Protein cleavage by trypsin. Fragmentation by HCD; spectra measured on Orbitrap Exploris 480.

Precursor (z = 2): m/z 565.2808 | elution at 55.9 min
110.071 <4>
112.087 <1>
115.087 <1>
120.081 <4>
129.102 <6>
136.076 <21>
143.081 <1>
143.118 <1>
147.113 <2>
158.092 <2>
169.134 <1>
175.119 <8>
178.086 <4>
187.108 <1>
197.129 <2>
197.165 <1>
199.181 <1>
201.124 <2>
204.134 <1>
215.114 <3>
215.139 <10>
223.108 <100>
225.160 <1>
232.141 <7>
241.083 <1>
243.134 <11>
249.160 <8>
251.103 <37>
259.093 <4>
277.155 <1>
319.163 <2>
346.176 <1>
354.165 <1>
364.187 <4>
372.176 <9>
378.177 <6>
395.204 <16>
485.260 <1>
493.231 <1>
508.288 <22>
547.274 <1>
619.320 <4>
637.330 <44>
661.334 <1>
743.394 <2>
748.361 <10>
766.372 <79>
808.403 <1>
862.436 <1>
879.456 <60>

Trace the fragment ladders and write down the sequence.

The uncharged mass of the precursor at m/z 565.2808 (2+) is 1128.547 Da.

y-ion ladder, read starting at the C-terminus, from H2O plus a proton (19.018):
y1 175.119: +156.101 = R
y2 232.141: +57.022 = G
y3 395.204: +163.063 = Y
y4 508.288: +113.084 = L/I
y5 637.330: +129.042 = E
y6 766.372: +129.042 = E
y7 879.456: +113.084 = L/I
MH+ minus the last y ion: 250.10 = a gap (could be S + Y, in either order)

b series, reading in from the N-terminus, initial value a proton (1.007):
b2 251.103: +250.096 = a gap (could be S + Y, in either order)
b3 364.187: +113.084 = L/I
b4 493.231: +129.044 = E

Partial sequence: [250.096 Da]LEELYGR. Leu and Ile weigh the same, so both are written L.

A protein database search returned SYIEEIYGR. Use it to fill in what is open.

250.096 = SY (calculated 250.095)
Total: 1128.545 Da calculated, 1128.547 Da from the precursor.

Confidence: firm, 99%
Explained peaks: 112.087 is immonium R-NH3 | 136.076 is immonium Y | 158.092 is y1-NH3+ | 175.119 is y1+ | 215.114 is y2-NH3+ | 215.139 is internal IE-CO | 223.108 is a2+ | 232.141 is y2+ | 241.083 is internal EE-H2O | 243.134 is internal IE | 249.160 is internal YI-CO | 251.103 is b2+ | 259.093 is internal EE | 277.155 is internal YI | 346.176 is b3-H2O+ | 354.165 is internal IEE-H2O | 364.187 is b3+ | 372.176 is internal IEE | 378.177 is y3-NH3+ | 395.204 is y3+ | 485.260 is internal IEEI | 493.231 is b4+ | 508.288 is y4+ | 619.320 is y5-H2O+ | 637.330 is y5+ | 748.361 is y6-H2O+ | 766.372 is y6+ | 862.436 is y7-NH3+ | 879.456 is y7+